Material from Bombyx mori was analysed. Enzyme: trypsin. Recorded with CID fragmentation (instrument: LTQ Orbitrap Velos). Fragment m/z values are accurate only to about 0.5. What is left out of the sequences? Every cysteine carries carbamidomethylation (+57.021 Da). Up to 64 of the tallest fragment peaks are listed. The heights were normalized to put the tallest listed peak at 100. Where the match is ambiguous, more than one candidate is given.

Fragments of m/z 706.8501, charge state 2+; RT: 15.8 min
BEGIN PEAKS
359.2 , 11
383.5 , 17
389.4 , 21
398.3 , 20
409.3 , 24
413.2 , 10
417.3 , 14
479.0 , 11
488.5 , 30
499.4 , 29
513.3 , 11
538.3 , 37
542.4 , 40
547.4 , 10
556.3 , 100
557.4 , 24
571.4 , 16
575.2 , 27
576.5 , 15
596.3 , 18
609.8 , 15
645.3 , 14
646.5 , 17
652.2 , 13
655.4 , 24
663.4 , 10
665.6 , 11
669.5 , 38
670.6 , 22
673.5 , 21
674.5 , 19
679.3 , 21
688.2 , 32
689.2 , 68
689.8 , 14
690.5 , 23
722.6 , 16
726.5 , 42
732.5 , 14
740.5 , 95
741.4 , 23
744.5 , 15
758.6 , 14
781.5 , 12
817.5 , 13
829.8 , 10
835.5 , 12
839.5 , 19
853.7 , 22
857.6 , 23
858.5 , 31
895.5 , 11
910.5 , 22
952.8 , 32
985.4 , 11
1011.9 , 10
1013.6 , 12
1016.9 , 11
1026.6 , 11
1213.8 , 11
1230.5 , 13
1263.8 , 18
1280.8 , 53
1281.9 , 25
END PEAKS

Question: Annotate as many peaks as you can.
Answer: 398.3 = y4; 499.4 = y5 +T; 556.3 = y6 +G; 669.5 = y7 +I; 740.5 = y8 +A; 853.7 = y9 +L; 910.5 = y10 +G; 673.5 = b6; 744.5 = b7 +A; 857.6 = b8 +I; 1280.8 = b13; 538.3 = y6-H2O; 835.5 = y9-H2O; 542.4 = b5-H2O; 655.4 = b6-H2O; 726.5 = b7-H2O; 839.5 = b8-H2O; 557.4 = y6 isotope; 741.4 = y8 isotope; 1281.9 = b13 isotope

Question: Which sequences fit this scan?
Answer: {"EELMGLAIGTHGAN": 0.99}

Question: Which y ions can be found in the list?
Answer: y4, y5, y6, y7, y8, y9 and y10.

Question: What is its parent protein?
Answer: Agenet-like domain-containing protein (A0A8R2LVM1), residues 235 to 248 (shared; other genes: 5).

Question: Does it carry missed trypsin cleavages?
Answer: None present.